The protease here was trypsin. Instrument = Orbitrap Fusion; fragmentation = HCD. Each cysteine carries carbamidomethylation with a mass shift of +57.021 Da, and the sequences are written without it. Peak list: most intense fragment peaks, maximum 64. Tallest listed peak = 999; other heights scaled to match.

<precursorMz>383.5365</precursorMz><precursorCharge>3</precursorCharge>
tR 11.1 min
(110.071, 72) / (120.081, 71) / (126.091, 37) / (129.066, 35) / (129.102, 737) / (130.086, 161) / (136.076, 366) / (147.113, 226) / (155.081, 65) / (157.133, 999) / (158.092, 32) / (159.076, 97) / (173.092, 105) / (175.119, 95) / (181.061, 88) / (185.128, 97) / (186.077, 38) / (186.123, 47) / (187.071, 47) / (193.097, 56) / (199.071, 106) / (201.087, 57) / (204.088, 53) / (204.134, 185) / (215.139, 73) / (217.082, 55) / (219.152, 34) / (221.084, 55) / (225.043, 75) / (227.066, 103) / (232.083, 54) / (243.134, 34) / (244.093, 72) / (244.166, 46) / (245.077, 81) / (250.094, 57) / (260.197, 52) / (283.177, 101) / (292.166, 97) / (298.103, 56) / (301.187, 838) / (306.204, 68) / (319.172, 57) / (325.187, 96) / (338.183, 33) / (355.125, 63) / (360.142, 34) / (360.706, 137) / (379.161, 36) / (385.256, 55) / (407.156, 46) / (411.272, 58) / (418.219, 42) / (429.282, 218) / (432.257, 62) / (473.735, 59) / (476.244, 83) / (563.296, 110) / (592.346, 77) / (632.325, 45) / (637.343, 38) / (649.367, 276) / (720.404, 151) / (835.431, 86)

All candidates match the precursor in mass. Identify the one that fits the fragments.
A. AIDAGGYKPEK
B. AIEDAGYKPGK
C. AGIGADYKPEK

Choice B, AIEDAGYKPGK. Looking at matched b and y ions, we get 2 for A, 12 for B and 2 for C.

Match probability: 99%
Peaks accounted for: {"int(AG)": 129.066, "y1-H2O": 129.102, "y1-NH3": 130.086, "imm(Y)": 136.076, "y1": 147.113, "int(PG)": 155.081, "a2": 157.133, "int(DA-CO)": 159.076, "b2": 185.128, "y2-H2O": 186.123, "int(DA)": 187.071, "y2": 204.134, "int(IE-CO)": 215.139, "int(ED-CO)": 217.082, "int(ED-H2O)": 227.066, "int(IE)": 243.134, "int(DAG)": 244.093, "int(ED)": 245.077, "y3-H2O": 283.177, "int(YK)": 292.166, "y3": 301.187, "y6²⁺": 325.187, "y7²⁺": 360.706, "int(DAGY)": 407.156, "y4-H2O": 411.272, "y8²⁺": 418.219, "y4": 429.282, "y9-H2O²⁺": 473.735, "y5": 592.346, "y6": 649.367, "y7": 720.404, "y8": 835.431}